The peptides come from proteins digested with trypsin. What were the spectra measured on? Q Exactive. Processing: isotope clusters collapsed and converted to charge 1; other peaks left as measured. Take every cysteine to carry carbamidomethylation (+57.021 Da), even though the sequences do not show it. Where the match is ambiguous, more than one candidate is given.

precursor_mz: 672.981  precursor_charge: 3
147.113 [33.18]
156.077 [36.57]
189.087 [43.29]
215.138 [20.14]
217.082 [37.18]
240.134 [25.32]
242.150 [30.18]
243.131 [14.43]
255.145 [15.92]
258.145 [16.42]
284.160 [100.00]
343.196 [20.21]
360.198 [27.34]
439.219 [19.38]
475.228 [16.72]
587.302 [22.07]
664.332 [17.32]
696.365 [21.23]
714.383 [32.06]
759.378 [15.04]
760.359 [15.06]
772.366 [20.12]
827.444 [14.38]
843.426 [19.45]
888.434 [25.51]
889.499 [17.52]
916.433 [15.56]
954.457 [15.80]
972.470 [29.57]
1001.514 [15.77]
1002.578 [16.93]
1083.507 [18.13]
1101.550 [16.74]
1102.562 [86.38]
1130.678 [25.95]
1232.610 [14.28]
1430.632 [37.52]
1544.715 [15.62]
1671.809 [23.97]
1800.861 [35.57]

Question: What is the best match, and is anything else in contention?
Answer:
- SEEKLAEEEEEFKYEK (almost certain)

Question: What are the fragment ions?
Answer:
y(1)+	147.113
y(3)+	439.219
y(4)++	284.160
y(5)+	714.383
y(6)+	843.426
y(7)+	972.470
y(11)+	1430.632
y(12)++	772.366
y(13)+	1671.809
y(14)+	1800.861
b(2)+	217.082
b(5)+	587.302
b(8)+	916.433
y(2)-H2O+	258.145
y(7)-H2O+	954.457
y(8)-H2O+	1083.507
a(2)+	189.087
a(8)+	888.434

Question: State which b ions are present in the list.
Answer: b2, b5 and b8.

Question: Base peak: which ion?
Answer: m/z 284.160 is assigned as y(4)++, that is, the last 4 residues (KYEK), charge 2+.